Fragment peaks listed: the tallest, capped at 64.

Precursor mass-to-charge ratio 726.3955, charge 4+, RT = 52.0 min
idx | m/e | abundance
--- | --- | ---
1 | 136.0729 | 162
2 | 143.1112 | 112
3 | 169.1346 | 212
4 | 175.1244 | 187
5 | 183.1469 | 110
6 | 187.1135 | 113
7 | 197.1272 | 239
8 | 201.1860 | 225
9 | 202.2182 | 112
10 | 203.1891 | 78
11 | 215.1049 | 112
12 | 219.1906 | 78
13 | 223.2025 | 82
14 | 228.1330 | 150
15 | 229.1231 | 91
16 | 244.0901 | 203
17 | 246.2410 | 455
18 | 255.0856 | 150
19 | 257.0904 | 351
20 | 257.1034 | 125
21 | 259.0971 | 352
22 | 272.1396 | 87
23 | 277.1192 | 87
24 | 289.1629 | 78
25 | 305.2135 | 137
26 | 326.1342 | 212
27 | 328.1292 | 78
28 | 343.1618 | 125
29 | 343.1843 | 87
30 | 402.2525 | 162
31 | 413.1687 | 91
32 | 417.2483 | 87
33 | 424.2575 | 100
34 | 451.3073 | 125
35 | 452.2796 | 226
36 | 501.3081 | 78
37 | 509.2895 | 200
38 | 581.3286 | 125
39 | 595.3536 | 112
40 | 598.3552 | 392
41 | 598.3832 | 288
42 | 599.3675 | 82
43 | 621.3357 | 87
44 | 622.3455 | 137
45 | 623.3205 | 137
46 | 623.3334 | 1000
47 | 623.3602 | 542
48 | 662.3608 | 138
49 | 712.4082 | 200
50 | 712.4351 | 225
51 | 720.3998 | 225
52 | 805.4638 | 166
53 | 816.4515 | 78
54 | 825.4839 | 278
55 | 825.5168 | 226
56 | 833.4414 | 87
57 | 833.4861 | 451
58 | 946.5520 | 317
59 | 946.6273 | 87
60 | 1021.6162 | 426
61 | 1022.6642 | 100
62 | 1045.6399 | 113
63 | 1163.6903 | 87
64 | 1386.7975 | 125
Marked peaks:
- 623.3334: b(3)
- 833.4861: b(5)
- 1021.6162: y(9)
- 598.3552: y(5)
- 946.5520: b(6)
- 825.4839: y(7)
- 452.2796: b(1)
- 720.3998: b(4)
- 712.4082: y(6)
- 136.0729: immonium Y
- 402.2525: y(3)
- 305.2135: whole tag
- 343.1618: internal VQD
- 1045.6399: b(7)
- 595.3536: a(3)
- 424.2575: internal PVLN
- 272.1396: y(2)-NH3
- 289.1629: y(2)
- 501.3081: y(4)
- 816.4515: b(5)-NH3
Proposed peptide: [+304.2054]-FGNPLLVQDVESYDPVLNPVLNR
Estimated confidence: 99%
Mods: an iTRAQ 8-plex tag on the N-terminus; Formula: C125[13C]7H208N33[15N]O39; Theoretical neutral mass: 2901.5543 Da; Mass error: -0.5 ppm; Matched intensity: 40%; Backbone bonds with an ion: 13 of 22; Measured neutral mass: 2901.553 Da; Residues whose order the peaks leave open: G2-N3, Q8-D14, P15-V16, N22-R23

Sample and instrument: This one is from Felis catus. Tissue lysed in urea/thiourea, trypsin digestion, 8-plex iTRAQ labelling, SCX into 20 fractions, nanoLC on C18, TripleTOF 5600 data-dependent acquisition. Conditions of this sample: time: 7 days post-infection. Enzymatic digestion was performed using trypsin. The peptides were measured on TripleTOF 5600.